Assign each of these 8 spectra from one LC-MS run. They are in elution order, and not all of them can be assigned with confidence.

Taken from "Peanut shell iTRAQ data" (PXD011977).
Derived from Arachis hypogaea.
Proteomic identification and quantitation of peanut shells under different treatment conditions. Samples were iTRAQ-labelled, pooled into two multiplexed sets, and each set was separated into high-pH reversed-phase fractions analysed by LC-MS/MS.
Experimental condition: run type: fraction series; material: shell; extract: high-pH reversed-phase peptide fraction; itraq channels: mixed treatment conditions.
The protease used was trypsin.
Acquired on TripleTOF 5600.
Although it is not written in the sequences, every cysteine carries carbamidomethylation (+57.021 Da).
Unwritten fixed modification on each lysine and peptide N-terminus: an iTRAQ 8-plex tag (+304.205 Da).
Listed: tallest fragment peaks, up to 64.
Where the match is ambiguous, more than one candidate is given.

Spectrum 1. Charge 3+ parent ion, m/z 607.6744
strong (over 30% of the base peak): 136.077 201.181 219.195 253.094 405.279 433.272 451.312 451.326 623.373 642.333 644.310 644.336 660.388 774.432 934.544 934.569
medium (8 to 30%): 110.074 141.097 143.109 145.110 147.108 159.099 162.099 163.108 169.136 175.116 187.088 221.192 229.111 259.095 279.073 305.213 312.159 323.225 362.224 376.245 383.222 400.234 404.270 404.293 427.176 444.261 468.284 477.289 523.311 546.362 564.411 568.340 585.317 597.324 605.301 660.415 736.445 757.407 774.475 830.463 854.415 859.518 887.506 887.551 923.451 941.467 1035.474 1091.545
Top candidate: unassigned

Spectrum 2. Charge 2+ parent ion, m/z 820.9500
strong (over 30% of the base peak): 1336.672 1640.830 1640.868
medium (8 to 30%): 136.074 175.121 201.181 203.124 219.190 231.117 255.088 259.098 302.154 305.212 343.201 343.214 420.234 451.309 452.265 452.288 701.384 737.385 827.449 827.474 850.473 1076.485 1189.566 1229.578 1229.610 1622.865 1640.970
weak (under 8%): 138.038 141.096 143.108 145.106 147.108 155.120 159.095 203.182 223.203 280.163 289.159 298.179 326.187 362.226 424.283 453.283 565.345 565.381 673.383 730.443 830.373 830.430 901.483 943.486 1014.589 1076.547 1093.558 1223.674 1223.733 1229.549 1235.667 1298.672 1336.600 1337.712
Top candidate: FLPSEFGTDPAR, 65%; else other, 35%
Peak identities: p = 1640.868, y3 = 343.214, y1 = 175.121, b1 = 452.288, b2 = 565.381, b9 = 1298.672, y3-NH3 = 326.187

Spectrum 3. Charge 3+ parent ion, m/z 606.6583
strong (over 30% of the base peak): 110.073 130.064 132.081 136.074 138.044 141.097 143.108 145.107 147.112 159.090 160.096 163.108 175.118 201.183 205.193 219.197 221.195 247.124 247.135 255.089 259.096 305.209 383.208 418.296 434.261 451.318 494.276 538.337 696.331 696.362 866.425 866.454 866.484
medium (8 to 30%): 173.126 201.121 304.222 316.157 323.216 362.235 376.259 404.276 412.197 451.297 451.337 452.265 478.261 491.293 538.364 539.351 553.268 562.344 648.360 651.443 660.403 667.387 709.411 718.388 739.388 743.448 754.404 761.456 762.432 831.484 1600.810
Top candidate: no peptide assigned

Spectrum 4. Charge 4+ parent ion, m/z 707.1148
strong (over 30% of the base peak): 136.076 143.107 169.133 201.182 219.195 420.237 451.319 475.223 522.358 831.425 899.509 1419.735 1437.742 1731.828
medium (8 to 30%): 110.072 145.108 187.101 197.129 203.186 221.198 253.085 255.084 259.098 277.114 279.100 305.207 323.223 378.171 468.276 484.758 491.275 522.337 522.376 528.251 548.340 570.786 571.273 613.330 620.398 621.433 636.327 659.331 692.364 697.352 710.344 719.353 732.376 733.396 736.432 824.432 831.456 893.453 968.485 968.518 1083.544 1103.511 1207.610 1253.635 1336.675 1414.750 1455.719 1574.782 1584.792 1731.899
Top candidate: YTYVHNGLTTFEPVYDVAK, 90%
Modified residues: only the fixed ones
Monoisotopic mass: 2824.4897 Da
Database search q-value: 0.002
Peak identities: y1 = 451.319, y2 = 522.358, imm(Y) = 136.076, b10-NH3 = 1437.742, y5 = 899.509, int TFEP = 475.223, b9-NH3 = 1336.675, b1 = 468.276, y6-NH3^2+ = 491.275, b11-NH3 = 1584.792, y3 = 621.433, imm(H) = 110.072, b4 = 831.456, b5 = 968.518, b3 = 732.376, b5^2+ = 484.758

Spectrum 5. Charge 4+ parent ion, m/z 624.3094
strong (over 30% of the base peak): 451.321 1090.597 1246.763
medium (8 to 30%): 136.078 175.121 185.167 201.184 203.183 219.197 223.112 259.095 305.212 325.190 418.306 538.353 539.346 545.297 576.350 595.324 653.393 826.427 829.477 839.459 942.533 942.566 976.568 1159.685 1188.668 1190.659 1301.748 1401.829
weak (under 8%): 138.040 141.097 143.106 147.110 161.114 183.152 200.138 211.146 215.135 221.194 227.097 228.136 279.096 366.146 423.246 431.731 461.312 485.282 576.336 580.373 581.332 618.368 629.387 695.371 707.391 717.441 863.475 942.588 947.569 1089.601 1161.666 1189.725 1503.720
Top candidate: no peptide assigned

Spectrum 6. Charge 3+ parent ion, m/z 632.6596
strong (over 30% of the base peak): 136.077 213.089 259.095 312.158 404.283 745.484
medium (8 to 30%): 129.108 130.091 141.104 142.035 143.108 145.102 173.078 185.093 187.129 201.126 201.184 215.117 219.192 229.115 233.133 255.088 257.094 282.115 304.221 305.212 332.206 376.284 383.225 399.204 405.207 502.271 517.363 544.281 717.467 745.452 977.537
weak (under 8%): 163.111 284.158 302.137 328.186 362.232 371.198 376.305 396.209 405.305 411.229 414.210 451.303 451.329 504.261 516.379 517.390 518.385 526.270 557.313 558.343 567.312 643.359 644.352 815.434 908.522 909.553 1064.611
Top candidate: unknown

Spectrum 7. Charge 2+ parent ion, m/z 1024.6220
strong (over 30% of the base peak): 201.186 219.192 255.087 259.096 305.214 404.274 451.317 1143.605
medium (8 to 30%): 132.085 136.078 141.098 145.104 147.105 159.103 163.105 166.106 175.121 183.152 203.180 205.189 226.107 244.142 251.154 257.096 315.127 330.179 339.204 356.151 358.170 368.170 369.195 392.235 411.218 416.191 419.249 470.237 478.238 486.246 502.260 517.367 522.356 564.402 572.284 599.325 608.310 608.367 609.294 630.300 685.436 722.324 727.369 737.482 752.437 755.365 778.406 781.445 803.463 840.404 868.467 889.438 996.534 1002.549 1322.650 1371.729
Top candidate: STDFLQFLLDLK, 70%; else other, 30%
Peak identities: y1 = 451.317, b7 = 1143.605, intact tag = 305.214, b6 = 996.534, b3 = 608.310, b5 = 868.467, y2 = 564.402

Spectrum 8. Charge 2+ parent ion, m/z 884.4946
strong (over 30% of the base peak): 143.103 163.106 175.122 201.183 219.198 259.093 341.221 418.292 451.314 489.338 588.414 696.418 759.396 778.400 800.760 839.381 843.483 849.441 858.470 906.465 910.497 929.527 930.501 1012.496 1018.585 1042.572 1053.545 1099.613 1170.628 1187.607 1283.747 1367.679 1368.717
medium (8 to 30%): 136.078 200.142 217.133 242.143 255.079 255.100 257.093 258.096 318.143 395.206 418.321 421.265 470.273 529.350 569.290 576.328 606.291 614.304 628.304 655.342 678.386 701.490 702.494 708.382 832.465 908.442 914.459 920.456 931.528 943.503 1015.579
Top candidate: unassigned